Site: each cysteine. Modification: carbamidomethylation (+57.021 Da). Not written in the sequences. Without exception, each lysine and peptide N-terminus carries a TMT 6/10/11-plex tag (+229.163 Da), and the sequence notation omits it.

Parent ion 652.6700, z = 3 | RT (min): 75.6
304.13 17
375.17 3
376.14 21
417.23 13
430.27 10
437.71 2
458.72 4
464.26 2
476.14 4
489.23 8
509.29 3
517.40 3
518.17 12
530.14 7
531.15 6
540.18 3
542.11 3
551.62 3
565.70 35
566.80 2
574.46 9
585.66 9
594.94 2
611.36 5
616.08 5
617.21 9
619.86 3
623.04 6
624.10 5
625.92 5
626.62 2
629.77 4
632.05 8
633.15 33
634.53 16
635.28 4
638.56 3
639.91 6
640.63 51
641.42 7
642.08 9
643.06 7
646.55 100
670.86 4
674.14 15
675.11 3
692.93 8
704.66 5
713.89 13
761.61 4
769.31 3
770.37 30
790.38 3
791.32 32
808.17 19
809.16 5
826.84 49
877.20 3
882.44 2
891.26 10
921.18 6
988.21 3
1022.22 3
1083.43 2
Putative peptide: VAECSTGTLDYILER
Assignment confidence: 0.99
Not ruled out: nothing close
Molecular formula: C81[13C]4H139N20[15N]O29S | Calculated monoisotopic mass: 1954.9873 Da | Precursor mass error: +0.5 ppm | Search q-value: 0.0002 | Protein's organism: Mus musculus | Residues the ladder does not order: V1-C4, S5-T6, G7-T8
Explained peaks: [(304.13, "y2"), (417.23, "y3"), (518.17, "b8++"), (530.14, "y4"), (540.18, "y9++"), (565.70, "b9-H2O++"), (574.46, "b9++"), (632.05, "b10++"), (634.53, "y11++"), (646.55, "p-H2O+++"), (713.89, "b11++"), (791.32, "y6-NH3"), (808.17, "y6"), (809.16, "y6 13C"), (826.84, "b13++"), (877.20, "b6"), (891.26, "b14++")]

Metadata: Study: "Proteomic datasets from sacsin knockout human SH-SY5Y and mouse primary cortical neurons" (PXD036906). The sample was taken from Mus musculus. The peptides come from proteins digested with trypsin. Fragmentation type: CID. The fragment scans are low resolution (about ±0.5 m/z).